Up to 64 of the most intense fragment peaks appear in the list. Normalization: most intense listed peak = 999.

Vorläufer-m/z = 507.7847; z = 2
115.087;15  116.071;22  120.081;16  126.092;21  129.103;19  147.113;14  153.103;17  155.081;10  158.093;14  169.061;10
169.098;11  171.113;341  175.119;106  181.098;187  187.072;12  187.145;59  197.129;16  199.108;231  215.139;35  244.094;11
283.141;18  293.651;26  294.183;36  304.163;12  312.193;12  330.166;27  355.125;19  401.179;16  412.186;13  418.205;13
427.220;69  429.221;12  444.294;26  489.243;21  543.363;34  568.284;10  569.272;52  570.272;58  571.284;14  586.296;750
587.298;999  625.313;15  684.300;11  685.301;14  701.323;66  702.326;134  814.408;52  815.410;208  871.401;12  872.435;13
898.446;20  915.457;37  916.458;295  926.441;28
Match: EGADVVIVGR - 90%
Modified residues: none
Chemical formula: C43H75N13O15
Monoisotopic mass: 1013.5506 Da
Error: +4.2 ppm
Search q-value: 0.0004
Residues the ladder does not order: E1-G2, A3-V5, I7-G9
Peak assignments:
115.087;15 [?]  116.071;22 [?]  120.081;16 [?]  126.092;21 [?]  129.103;19 [?]  147.113;14 [?]  153.103;17 [?]  155.081;10 [?]  158.093;14 [y1-NH3]  169.061;10 [b2-H2O]
169.098;11 [?]  171.113;341 [?]  175.119;106 [y1]  181.098;187 [?]  187.072;12 [b2]  187.145;59 [?]  197.129;16 [?]  199.108;231 [?]  215.139;35 [?]  244.094;11 [?]
283.141;18 [?]  293.651;26 [?]  294.183;36 [?]  304.163;12 [?]  312.193;12 [?]  330.166;27 [?]  355.125;19 [b4-H2O]  401.179;16 [?]  412.186;13 [?]  418.205;13 [?]
427.220;69 [?]  429.221;12 [?]  444.294;26 [y4]  489.243;21 [?]  543.363;34 [y5]  568.284;10 [?]  569.272;52 [?]  570.272;58 [?]  571.284;14 [?]  586.296;750 [?]
587.298;999 [?]  625.313;15 [?]  684.300;11 [?]  685.301;14 [?]  701.323;66 [?]  702.326;134 [?]  814.408;52 [?]  815.410;208 [?]  871.401;12 [?]  872.435;13 [?]
898.446;20 [?]  915.457;37 [?]  916.458;295 [?]  926.441;28 [?]

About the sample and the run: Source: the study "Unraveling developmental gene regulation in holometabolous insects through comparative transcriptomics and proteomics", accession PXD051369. Material from Bombyx mori was analysed. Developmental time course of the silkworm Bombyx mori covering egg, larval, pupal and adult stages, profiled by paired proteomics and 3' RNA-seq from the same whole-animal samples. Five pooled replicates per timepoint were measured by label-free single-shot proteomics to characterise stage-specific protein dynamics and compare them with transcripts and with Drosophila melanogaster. The sample: material: whole animal; time: pupa, day 3 post-pupation; stage: pupa. Digestion: trypsin. Instrument used: Orbitrap Exploris 480. Fragmentation used: HCD.